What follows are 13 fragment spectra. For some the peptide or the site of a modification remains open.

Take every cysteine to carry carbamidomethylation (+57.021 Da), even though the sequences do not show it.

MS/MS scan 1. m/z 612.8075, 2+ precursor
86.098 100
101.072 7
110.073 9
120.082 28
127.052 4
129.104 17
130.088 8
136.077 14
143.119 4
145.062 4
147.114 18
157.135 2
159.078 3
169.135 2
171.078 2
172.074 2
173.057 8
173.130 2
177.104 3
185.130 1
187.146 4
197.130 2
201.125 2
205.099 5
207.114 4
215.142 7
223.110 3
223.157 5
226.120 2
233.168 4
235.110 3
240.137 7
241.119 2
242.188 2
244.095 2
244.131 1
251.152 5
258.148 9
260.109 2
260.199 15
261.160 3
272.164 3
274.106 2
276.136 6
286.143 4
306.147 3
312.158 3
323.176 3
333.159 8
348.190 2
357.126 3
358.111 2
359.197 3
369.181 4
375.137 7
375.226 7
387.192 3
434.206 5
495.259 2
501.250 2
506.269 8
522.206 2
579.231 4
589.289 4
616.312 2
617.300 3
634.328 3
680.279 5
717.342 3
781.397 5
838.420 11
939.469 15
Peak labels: 147.114 (y1 +K); 260.199 (y2 +I); 375.226 (y3 +D); 506.269 (y4 +M); 634.328 (y5 +Q); 781.397 (y6 +F); 838.420 (y7 +G); 939.469 (y8 +T); 173.057 (b2 +N(deam)G); 286.143 (b3 +I); 387.192 (b4 +T); 129.104 (y1-H2O); 130.088 (y1-NH3); 242.188 (y2-H2O); 616.312 (y5-H2O); 617.300 (y5-NH3); 369.181 (b4-H2O); 145.062 (a2); 258.148 (a3); 359.197 (a4); 159.078 (internal TG); 177.104 (internal GF-CO); 187.146 (internal IT-CO); 197.130 (internal IT-H2O); 205.099 (internal GF); 215.142 (internal IT); 260.109 (internal QM); 272.164 (internal GIT); 276.136 (internal FQ); 306.147 (internal TGF); 333.159 (internal GFQ); 375.137 (internal QMD); 434.206 (internal TGFQ); 522.206 (internal FQMD); 86.098 (L/I immonium); 101.072 (Q immonium); 120.082 (F immonium)
Assignment: N(deam)GITGFQMDIK
Estimated probability: 99%
Molecular formula: C53H85N13O18S; Explained intensity: 74%; Bond coverage: 9 of 10

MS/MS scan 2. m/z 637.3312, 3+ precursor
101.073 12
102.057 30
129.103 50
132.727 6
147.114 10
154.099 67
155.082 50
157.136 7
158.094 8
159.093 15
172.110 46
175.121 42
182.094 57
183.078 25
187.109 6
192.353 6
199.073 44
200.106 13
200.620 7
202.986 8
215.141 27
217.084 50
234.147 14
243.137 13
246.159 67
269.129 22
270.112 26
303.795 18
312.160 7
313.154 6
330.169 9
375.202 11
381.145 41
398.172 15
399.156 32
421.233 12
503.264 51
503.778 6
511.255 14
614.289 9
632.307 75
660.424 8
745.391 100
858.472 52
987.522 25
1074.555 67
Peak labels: nothing assigned
Assignment: unknown

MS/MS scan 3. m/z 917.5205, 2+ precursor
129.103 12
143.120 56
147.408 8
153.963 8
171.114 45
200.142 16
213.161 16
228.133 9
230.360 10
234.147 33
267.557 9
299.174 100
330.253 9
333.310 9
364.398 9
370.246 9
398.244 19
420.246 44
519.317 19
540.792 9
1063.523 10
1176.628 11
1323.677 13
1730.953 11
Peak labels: nothing assigned
Assignment: no confident match

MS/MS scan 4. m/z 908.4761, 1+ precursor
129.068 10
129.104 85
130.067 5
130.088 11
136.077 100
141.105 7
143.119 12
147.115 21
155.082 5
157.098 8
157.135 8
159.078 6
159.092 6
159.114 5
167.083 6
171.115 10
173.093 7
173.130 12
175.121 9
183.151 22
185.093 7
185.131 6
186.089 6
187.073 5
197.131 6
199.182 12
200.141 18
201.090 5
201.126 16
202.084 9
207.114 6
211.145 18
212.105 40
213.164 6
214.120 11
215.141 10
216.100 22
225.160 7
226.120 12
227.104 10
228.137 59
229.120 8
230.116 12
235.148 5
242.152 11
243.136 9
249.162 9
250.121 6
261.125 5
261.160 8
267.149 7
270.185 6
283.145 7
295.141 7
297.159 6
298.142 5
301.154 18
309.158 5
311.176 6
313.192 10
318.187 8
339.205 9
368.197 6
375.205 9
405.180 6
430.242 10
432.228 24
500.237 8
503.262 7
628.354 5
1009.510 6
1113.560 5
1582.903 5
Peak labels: 147.115 (y1 +K); 171.115 (b1 +(ac)-K); 228.137 (b2 +G); 375.205 (b3 +F); 503.262 (b4 +Q); 129.104 (y1-H2O); 143.119 (a1); 200.141 (a2)
Assignment: (ac)-KGFQGAMK
Estimated probability: 98%
Molecular formula: C40H65N11O11S; Explained intensity: 25%; Bond coverage: 5 of 7

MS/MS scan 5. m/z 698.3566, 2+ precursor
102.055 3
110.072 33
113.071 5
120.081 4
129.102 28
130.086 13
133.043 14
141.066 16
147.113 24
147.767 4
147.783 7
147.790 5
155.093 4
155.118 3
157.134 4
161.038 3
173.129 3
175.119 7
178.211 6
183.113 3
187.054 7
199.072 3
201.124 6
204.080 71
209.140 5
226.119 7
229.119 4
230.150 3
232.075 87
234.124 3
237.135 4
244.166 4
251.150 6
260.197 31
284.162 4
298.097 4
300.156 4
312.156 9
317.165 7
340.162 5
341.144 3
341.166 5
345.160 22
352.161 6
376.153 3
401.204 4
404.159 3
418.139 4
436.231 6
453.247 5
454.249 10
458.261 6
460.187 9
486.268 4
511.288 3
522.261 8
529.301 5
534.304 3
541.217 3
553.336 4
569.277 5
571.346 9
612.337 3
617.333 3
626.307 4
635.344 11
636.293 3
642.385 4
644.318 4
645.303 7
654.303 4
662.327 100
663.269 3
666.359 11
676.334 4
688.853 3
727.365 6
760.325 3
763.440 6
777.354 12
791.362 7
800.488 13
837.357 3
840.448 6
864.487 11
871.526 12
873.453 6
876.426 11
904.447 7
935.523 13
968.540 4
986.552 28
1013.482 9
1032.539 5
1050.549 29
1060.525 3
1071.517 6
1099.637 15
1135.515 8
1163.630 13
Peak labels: 147.113 (y1 +K); 260.197 (y2 +I); 522.261 (y4 +M(ox)D); 635.344 (y5 +L); 763.440 (y6 +K); 864.487 (y7 +T); 935.523 (y8 +A); 1050.549 (y9 +D); 1163.630 (y10 +I); 232.075 (b2 +CA); 345.160 (b3 +I); 460.187 (b4 +D); 873.453 (b8); 1135.515 (b10 +M(ox)D); 129.102 (y1-H2O); 130.086 (y1-NH3); 458.261 (y4-CH4SO); 571.346 (y5-CH4SO); 617.333 (y5-H2O); 800.488 (y7-CH4SO); 871.526 (y8-CH4SO); 986.552 (y9-CH4SO); 1032.539 (y9-H2O); 1099.637 (y10-CH4SO); 1071.517 (b10-CH4SO); 133.043 (a1); 204.080 (a2); 317.165 (a3); 688.853 (parent-H2O++); 300.156 (internal AID); 376.153 (internal LM(ox)D); 401.204 (internal IDAT)
Assignment: CAIDATKLM(ox)DIK via the M+1 peak
Estimated probability: 99%
Molecular formula: C58H103N15O20S2; Explained intensity: 53%; Bond coverage: 9 of 11

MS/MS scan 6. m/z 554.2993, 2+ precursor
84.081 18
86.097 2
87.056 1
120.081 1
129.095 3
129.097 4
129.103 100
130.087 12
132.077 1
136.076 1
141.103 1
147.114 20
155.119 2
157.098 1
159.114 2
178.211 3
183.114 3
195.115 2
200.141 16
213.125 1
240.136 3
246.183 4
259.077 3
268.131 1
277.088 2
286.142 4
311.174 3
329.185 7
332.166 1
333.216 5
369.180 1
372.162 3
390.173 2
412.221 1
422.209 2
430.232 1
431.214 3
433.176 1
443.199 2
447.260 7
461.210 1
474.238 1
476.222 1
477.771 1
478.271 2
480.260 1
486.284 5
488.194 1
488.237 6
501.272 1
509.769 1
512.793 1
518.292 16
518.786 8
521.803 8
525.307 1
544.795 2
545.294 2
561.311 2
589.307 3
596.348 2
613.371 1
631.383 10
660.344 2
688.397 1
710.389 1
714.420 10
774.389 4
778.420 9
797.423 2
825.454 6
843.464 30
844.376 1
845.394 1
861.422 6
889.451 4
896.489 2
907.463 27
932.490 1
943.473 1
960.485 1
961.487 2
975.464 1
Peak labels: 147.114 (y1 +K); 246.183 (y2 +V); 333.216 (y3 +S); 447.260 (y4 +N); 631.383 (y6 +LA); 778.420 (y7 +M(ox)); 907.463 (y8 +E); 200.141 (b2 +AK); 329.185 (b3 +E); 476.222 (b4 +M(ox)); 589.307 (b5 +L); 660.344 (b6 +A); 774.389 (b7 +N); 861.422 (b8 +S); 431.214 (b8++); 960.485 (b9 +V); 129.103 (y1-H2O); 130.087 (y1-NH3); 430.232 (y4-NH3); 501.272 (y5-NH3); 613.371 (y6-H2O); 714.420 (y7-CH4SO); 843.464 (y8-CH4SO); 889.451 (y8-H2O); 509.769 (y9-NH3++); 183.114 (b2-NH3); 311.174 (b3-H2O); 412.221 (b4-CH4SO); 525.307 (b5-CH4SO); 596.348 (b6-CH4SO); 710.389 (b7-CH4SO); 797.423 (b8-CH4SO); 422.209 (b8-H2O++); 896.489 (b9-CH4SO); 561.311 (a5); 932.490 (a9); 521.803 (parent-CH4SO++); 544.795 (parent-H2O++); 545.294 (parent-NH3++); 259.077 (internal EM(ox)-H2O); 277.088 (internal EM(ox)); 332.166 (internal M(ox)LA); 372.162 (internal EM(ox)L-H2O); 390.173 (internal EM(ox)L); 461.210 (internal EM(ox)LA); 84.081 (K-NH3 immonium); 86.097 (L/I immonium); 87.056 (N immonium); 961.487 (b9 isotope)
Assignment: AKEM(ox)LANSVK via the M+1 peak
Estimated probability: 99%
Molecular formula: C46H83N13O16S; Explained intensity: 80%; Bond coverage: 8 of 9; Taxon: Borreliella burgdorferi

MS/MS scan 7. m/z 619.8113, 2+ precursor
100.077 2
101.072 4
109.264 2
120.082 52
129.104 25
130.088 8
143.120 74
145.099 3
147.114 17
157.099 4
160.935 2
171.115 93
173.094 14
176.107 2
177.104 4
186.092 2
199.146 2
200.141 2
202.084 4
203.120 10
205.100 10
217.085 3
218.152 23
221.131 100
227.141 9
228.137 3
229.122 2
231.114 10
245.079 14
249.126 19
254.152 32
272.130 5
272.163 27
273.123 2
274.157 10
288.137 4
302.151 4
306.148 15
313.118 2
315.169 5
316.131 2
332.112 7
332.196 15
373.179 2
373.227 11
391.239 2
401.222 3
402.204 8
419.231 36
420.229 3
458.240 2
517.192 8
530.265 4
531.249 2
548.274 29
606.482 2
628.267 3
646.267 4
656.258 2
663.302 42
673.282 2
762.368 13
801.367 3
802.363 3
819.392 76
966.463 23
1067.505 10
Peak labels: nothing assigned
Assignment: unassigned

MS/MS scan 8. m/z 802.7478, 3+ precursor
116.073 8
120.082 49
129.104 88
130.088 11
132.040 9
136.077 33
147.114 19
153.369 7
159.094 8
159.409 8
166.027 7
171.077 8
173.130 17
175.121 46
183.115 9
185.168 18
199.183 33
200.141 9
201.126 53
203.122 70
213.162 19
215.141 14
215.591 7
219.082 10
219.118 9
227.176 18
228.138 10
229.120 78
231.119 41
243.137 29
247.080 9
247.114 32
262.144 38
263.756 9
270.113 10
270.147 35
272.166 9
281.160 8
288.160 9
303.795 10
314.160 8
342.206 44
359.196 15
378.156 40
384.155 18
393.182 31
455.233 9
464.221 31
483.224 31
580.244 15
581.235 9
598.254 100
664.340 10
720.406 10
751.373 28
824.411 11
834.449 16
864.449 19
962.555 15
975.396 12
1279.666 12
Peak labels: nothing assigned
Assignment: unknown

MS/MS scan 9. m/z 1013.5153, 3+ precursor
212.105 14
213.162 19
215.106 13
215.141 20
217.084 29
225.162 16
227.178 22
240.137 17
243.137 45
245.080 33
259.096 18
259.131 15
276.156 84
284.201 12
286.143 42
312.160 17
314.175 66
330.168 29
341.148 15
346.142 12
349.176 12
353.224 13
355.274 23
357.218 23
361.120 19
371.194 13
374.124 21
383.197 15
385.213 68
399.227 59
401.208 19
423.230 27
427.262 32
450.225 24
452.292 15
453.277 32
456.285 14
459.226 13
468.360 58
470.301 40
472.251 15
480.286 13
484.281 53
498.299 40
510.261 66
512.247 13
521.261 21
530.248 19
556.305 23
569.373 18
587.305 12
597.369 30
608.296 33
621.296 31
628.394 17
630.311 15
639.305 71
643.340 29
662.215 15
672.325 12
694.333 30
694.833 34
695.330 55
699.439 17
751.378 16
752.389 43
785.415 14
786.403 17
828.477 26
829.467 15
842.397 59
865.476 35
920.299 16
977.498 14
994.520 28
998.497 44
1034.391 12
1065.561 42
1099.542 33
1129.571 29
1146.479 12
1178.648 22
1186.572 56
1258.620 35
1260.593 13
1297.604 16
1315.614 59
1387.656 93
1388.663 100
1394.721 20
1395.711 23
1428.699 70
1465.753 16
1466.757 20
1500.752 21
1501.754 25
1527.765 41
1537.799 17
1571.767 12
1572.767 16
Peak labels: 276.156 (y2 +KE); 423.230 (y3 +F); 510.261 (y4 +S); 639.305 (y5 +E); 752.389 (y6 +I); 865.476 (y7 +L); 994.520 (y8 +E); 1065.561 (y9 +A); 1178.648 (y10 +L); 1394.721 (y12 +SE); 1465.753 (y13 +A); 355.274 (b3 +KLL); 468.360 (b4 +I); 628.394 (b5 +C); 699.439 (b6 +A); 828.477 (b7 +E); 1129.571 (b10 +GED); 1258.620 (b11 +E); 1387.656 (b12 +E); 694.333 (b12++); 1500.752 (b13 +I); 1571.767 (b14 +A); 786.403 (b14++); 259.131 (y2-NH3); 621.296 (y5-H2O); 977.498 (y8-NH3); 225.162 (b2-NH3); 312.160 (internal SEL-H2O); 314.175 (internal EIA); 330.168 (internal SEL); 361.120 (internal CAE); 374.124 (internal EDE); 385.213 (internal EIAA); 401.208 (internal ASEL); 427.262 (internal LAEL); 694.833 (b12++ isotope); 695.330 (b12++ 2nd isotope); 829.467 (b7 isotope); 1388.663 (b12 isotope); 1395.711 (y12 isotope); 1466.757 (y13 isotope); 1501.754 (b13 isotope); 1572.767 (b14 isotope)
Assignment: KLLICAEGEDEEIAASELAELIESFKE via the M+2 peak
Estimated probability: 99%
Molecular formula: C132H214N30O49S; Explained intensity: 51%; Bond coverage: 20 of 26

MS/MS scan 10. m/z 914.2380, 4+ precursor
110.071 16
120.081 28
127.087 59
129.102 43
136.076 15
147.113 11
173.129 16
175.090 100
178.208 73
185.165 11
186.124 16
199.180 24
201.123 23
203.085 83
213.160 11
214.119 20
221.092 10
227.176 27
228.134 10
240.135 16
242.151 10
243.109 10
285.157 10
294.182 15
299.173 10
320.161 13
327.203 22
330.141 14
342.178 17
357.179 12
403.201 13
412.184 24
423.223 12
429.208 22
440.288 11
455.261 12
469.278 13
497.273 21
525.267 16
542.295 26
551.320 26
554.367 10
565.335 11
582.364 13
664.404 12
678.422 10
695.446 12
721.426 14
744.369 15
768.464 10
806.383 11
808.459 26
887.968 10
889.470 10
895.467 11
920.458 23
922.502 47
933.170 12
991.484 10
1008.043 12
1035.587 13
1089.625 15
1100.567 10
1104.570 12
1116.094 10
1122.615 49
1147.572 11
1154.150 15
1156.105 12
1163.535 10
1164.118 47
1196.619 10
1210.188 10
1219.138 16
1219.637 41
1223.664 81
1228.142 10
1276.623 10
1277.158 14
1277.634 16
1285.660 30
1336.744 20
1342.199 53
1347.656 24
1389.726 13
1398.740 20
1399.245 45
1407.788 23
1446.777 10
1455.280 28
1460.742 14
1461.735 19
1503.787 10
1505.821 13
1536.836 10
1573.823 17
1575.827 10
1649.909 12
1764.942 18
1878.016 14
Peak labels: 147.113 (y1 +K); 294.182 (y2 +F); 423.223 (y3 +E); 551.320 (y4 +K); 664.404 (y5 +L); 721.426 (y6 +G); 808.459 (y7 +S); 922.502 (y8 +N); 1035.587 (y9 +L); 1122.615 (y10 +S); 1223.664 (y11 +T); 1336.744 (y12 +I); 1407.788 (y13 +A); 1536.836 (y14 +E); 1649.909 (y15 +L); 1764.942 (y16 +D); 1878.016 (y17 +L); 1008.043 (y18++ +H); 1164.118 (y21++ +PTN); 1228.142 (y22++ +Q); 1285.660 (y23++ +D); 1342.199 (y24++ +L); 1398.740 (y25++ +I); 1455.280 (y26++ +L); 203.085 (b2 +AM); 403.201 (b4 +LS); 744.369 (b8); 129.102 (y1-H2O); 1219.138 (y22-H2O++); 1219.637 (y22-NH3++); 1277.158 (y23-NH3++); 1446.777 (y26-NH3++); 175.090 (a2); 173.129 (internal LS-CO); 185.165 (internal VL-CO); 186.124 (internal NV-CO); 199.180 (internal LI-CO); 201.123 (internal LS); 213.160 (internal VL); 214.119 (internal NV); 227.176 (internal LI); 228.134 (internal LN); 243.109 (internal GAN); 285.157 (internal ANV); 327.203 (internal NVL); 330.141 (internal SGAN); 342.178 (internal GANV); 357.179 (internal LDQ); 440.288 (internal NVLI); 110.071 (H immonium); 120.081 (F immonium); 1399.245 (y25++ isotope)
Assignment: AMLSGANVLILDQPTNHLDLEAITSLNSGLKEFK via the M+1 peak
Estimated probability: 90%
Molecular formula: C161H266N42O52S; Explained intensity: 63%; Bond coverage: 26 of 33

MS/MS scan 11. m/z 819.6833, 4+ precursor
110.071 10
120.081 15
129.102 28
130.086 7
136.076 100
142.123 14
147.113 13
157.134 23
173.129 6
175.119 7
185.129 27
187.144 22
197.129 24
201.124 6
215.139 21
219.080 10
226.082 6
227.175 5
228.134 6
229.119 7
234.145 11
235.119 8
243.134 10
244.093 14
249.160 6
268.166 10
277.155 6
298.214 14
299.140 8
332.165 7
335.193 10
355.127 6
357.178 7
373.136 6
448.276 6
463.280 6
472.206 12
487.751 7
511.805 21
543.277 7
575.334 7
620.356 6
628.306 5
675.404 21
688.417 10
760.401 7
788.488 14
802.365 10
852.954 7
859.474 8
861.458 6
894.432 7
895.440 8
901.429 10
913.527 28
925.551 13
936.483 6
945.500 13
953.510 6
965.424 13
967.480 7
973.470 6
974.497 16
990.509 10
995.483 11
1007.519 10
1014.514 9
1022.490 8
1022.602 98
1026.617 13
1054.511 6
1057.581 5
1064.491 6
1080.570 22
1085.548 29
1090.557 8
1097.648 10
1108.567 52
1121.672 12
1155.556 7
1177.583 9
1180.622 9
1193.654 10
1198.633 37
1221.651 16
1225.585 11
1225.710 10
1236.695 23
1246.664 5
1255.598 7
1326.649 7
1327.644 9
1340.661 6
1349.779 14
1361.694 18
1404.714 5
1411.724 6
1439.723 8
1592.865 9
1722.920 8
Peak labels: 147.113 (y1 +K); 234.145 (y2 +S); 335.193 (y3 +T); 448.276 (y4 +L); 675.404 (y6 +NL); 788.488 (y7 +I); 925.551 (y8 +H); 463.280 (y8++); 1022.602 (y9 +P); 511.805 (y9++); 1121.672 (y10 +V); 1236.695 (y11 +D); 1349.779 (y12 +L); 1592.865 (y14 +NE); 861.458 (y15++ +E); 215.139 (b2 +IT); 945.500 (b9); 1108.567 (b10 +Y); 1221.651 (b11 +I); 1439.723 (b13 +M(ox)A); 129.102 (y1-H2O); 130.086 (y1-NH3); 197.129 (b2-H2O); 268.166 (b3-H2O); 1090.557 (b10-H2O); 1404.714 (b25-H2O++); 187.144 (a2); 1080.570 (a10); 1193.654 (a11); 1411.724 (a13); 157.134 (internal AL-CO); 185.129 (internal AL); 201.124 (internal LD-CO); 219.080 (internal M(ox)A); 226.082 (internal EN-H2O); 227.175 (internal LL); 228.134 (internal IN); 229.119 (internal LD); 235.119 (internal PH); 243.134 (internal LE); 244.093 (internal EN); 249.160 (internal YI-CO); 277.155 (internal YI); 332.165 (internal IM(ox)A); 355.127 (internal ENE-H2O); 357.178 (internal LEN); 373.136 (internal ENE); 472.206 (internal NELD); 575.334 (internal PHINL); 688.417 (internal PHINLL); 110.071 (H immonium); 136.076 (Y immonium)
Assignment: ITASTIRDSYIM(ox)ALENELDVPHINLLTSK via the M+2 peak
Estimated probability: 99%
Molecular formula: C143H237N37O48S; Explained intensity: 63%; Bond coverage: 18 of 28

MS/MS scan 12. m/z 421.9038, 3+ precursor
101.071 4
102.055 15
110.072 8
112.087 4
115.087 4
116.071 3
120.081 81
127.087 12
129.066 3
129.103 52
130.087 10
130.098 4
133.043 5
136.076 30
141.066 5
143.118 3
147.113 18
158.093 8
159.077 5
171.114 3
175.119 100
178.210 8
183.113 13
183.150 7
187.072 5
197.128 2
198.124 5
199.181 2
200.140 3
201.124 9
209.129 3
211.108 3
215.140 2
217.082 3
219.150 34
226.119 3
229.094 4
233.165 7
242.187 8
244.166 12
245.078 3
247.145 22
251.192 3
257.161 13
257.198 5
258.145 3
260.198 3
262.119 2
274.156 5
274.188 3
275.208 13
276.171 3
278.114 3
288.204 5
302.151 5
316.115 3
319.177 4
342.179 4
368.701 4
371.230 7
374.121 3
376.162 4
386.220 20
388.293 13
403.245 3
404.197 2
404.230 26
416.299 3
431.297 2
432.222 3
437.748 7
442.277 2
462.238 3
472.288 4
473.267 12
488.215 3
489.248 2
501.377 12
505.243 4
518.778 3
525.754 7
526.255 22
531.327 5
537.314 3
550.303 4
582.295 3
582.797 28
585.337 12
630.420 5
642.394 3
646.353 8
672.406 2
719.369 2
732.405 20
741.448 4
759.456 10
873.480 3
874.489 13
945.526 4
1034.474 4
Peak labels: 147.113 (y1 +K); 275.208 (y2 +K); 388.293 (y3 +L); 501.377 (y4 +L); 251.192 (y4++); 630.420 (y5 +E); 759.456 (y6 +E); 874.489 (y7 +D); 437.748 (y7++); 945.526 (y8 +A); 473.267 (y8++); 537.314 (y9++ +K); 129.103 (y1-H2O); 130.087 (y1-NH3); 257.198 (y2-H2O); 741.448 (y6-H2O); 371.230 (y6-H2O++); 316.115 (internal ADE); 374.121 (internal DEE); 102.055 (E immonium); 120.081 (F immonium)
Assignment: (ac)-FKADEELLKK via the M+1 peak
Estimated probability: 90%
Molecular formula: C58H95N13O18; Explained intensity: 32%; Bond coverage: 9 of 9

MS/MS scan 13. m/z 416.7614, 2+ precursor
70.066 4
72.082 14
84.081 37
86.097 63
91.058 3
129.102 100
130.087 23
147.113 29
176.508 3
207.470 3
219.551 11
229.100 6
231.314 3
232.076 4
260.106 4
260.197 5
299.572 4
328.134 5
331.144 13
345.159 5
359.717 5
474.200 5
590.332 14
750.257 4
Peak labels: 147.113 (y1 +K); 260.197 (y2 +I); 590.332 (y5 +GIC); 129.102 (y1-H2O); 130.087 (y1-NH3); 331.144 (internal GIC); 84.081 (K-NH3 immonium); 86.097 (L/I immonium)
Assignment: KIGICIK via the M+1 peak
Estimated probability: 99%
Molecular formula: C37H70N10O9S; Explained intensity: 78%; Bond coverage: 3 of 6

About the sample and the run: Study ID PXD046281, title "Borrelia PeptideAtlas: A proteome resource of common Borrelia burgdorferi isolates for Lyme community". This one is from Borreliella burgdorferi. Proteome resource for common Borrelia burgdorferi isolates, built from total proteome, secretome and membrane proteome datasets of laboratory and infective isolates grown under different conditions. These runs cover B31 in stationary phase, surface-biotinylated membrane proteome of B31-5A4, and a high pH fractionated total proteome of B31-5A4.